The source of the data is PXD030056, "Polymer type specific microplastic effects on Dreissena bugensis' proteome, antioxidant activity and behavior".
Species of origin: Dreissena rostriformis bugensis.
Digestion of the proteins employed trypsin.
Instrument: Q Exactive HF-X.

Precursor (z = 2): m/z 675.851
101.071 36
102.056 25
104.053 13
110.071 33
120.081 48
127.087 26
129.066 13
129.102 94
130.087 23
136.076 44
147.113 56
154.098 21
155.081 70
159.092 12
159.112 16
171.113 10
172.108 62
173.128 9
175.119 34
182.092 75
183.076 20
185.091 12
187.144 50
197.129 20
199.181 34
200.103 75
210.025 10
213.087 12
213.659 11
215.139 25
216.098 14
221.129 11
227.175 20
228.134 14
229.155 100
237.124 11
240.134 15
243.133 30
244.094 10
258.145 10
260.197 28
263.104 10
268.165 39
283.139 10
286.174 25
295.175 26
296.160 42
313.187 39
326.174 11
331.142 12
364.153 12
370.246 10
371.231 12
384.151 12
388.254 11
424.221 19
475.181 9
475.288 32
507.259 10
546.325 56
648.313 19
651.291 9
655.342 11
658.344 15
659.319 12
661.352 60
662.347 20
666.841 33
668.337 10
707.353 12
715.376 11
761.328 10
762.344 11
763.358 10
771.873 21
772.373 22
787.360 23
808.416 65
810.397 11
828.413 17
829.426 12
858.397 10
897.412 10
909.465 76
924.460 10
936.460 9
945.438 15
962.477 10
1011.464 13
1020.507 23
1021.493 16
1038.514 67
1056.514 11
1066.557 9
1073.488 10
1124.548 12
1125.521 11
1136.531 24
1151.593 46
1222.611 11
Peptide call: QAIETFDASQLK
Match confidence: 0.99
PTMs: none; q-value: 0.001; From protein: Thymosin beta (DPMN_113171, A0A9D4KH13)
Peak identities:
101.071 a1
102.056 imm. E
120.081 imm. F
129.102 y1-H2O
130.087 y1-NH3
147.113 y1
172.108 a2
182.092 b2-H2O
183.076 b2-NH3
200.103 b2
215.139 IE-CO internal
216.098 SQ internal
243.133 IE internal
260.197 y2
263.104 FD internal
295.175 b3-H2O
296.160 b3-NH3
313.187 b3
364.153 TFD internal
370.246 y3-H2O
371.231 y3-NH3
388.254 y3
424.221 b4-H2O
475.288 y4
546.325 y5
661.352 y6
666.841 parent-H2O++
787.360 b7-H2O
808.416 y7
858.397 b8-H2O
909.465 y8
945.438 b9-H2O
1020.507 y9-H2O
1021.493 y9-NH3
1038.514 y9
1073.488 b10-H2O
1151.593 y10